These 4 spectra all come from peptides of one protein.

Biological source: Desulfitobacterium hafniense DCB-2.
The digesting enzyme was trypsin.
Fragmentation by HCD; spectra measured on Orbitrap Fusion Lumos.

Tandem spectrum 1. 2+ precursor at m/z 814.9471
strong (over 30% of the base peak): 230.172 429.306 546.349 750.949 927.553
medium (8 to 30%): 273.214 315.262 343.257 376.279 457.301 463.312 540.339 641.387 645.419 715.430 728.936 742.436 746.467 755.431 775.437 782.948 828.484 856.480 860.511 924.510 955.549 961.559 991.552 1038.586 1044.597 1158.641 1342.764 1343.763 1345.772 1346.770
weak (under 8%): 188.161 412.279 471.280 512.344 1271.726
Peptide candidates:
1) (tmt)-LNM(ox)TNTVM(ox)SK(tmt) 99%
Peak labels: 230.172 (whole tag) | 315.262 (a(1)+) | 343.257 (b(1)+) | 376.279 (y(1)+) | 429.306 (a(2)+) | 457.301 (b(2)+) | 463.312 (y(2)+) | 540.339 (b(3)-CH4SO+) | 546.349 (y(3)-CH4SO+) | 641.387 (b(4)-CH4SO+) | 645.419 (y(4)-CH4SO+) | 746.467 (y(5)-CH4SO+) | 755.431 (b(5)-CH4SO+) | 782.948 (precursor-CH4SO++) | 856.480 (b(6)-CH4SO+) | 860.511 (y(6)-CH4SO+) | 924.510 (y(6)+) | 955.549 (b(7)-CH4SO+) | 961.559 (y(7)-CH4SO+)

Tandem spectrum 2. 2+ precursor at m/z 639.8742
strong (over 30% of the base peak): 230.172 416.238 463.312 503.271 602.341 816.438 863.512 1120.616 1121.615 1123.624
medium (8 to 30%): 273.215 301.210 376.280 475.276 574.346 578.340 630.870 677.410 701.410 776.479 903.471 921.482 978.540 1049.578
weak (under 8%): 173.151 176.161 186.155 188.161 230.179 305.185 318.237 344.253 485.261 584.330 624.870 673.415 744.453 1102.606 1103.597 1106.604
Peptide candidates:
1) (tmt)-ADSVVDSK(tmt) 99%
Peak labels: 230.172 (whole tag) | 273.215 (a(1)+) | 301.210 (b(1)+) | 376.280 (y(1)+) | 416.238 (b(2)+) | 463.312 (y(2)+) | 475.276 (a(3)+) | 485.261 (b(3)-H2O+) | 503.271 (b(3)+) | 574.346 (a(4)+) | 578.340 (y(3)+) | 584.330 (b(4)-H2O+) | 602.341 (b(4)+) | 630.870 (precursor-H2O++) | 673.415 (a(5)+) | 677.410 (y(4)+) | 701.410 (b(5)+) | 776.479 (y(5)+) | 816.438 (b(6)+) | 863.512 (y(6)+) | 903.471 (b(7)+) | 978.540 (y(7)+)

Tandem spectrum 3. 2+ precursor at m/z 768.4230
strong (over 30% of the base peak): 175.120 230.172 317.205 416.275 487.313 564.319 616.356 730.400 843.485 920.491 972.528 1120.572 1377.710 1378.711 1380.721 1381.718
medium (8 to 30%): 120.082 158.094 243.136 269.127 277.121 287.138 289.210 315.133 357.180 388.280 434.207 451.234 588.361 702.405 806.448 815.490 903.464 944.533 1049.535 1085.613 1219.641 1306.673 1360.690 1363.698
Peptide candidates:
1) (tmt)-SVAENLELFER 99%
Peak labels: 120.082 (imm F) | 158.094 (y(1)-NH3+) | 175.120 (y(1)+) | 230.172 (whole tag) | 243.136 (internal-LE) | 277.121 (internal-FE) | 287.138 (y(2)-NH3+) | 289.210 (a(1)+) | 315.133 (internal-AEN) | 317.205 (b(1)+) | 357.180 (internal-ENL) | 388.280 (a(2)+) | 416.275 (b(2)+) | 434.207 (y(3)-NH3+) | 451.234 (y(3)+) | 487.313 (b(3)+) | 564.319 (y(4)+) | 588.361 (a(4)+) | 616.356 (b(4)+) | 702.405 (a(5)+) | 730.400 (b(5)+) | 806.448 (y(6)+) | 815.490 (a(6)+) | 843.485 (b(6)+) | 903.464 (y(7)-NH3+) | 920.491 (y(7)+) | 944.533 (a(7)+) | 972.528 (b(7)+) | 1049.535 (y(8)+) | 1085.613 (b(8)+) | 1120.572 (y(9)+) | 1219.641 (y(10)+)

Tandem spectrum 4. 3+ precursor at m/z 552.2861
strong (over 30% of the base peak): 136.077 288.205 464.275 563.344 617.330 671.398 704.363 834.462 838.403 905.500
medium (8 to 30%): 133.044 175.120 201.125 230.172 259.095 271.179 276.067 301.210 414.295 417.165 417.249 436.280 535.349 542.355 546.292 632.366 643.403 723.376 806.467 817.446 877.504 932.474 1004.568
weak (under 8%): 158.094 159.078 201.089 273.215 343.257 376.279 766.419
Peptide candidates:
1) (tmt)-AYVC(cam)DLSAEEIR 99%
Peak labels: 133.044 (imm C(cam)) | 136.077 (imm Y) | 158.094 (y(1)-NH3+) | 159.078 (internal-SA) | 175.120 (y(1)+) | 201.089 (internal-AE) | 201.125 (internal-LS) | 230.172 (whole tag) | 259.095 (internal-EE) | 271.179 (y(2)-NH3+) | 273.215 (a(1)+) | 276.067 (internal-C(cam)D) | 288.205 (y(2)+) | 301.210 (b(1)+) | 417.165 (internal-SAEE) | 417.249 (y(3)+) | 436.280 (a(2)+) | 464.275 (b(2)+) | 535.349 (a(3)+) | 546.292 (y(4)+) | 563.344 (b(3)+) | 617.330 (y(5)+) | 704.363 (y(6)+) | 723.376 (b(4)+) | 817.446 (y(7)+) | 838.403 (b(5)+) | 932.474 (y(8)+)

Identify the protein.
Glutamine--tRNA ligase (glnS, B8G0E0).

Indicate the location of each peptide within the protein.
AYVCDLSAEEIR (118-129), SVAENLELFER (148-158), LNMTNTVMSK (260-269), ADSVVDSK (317-324).

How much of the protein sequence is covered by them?
Sequence coverage: 41/540 residues, 8%.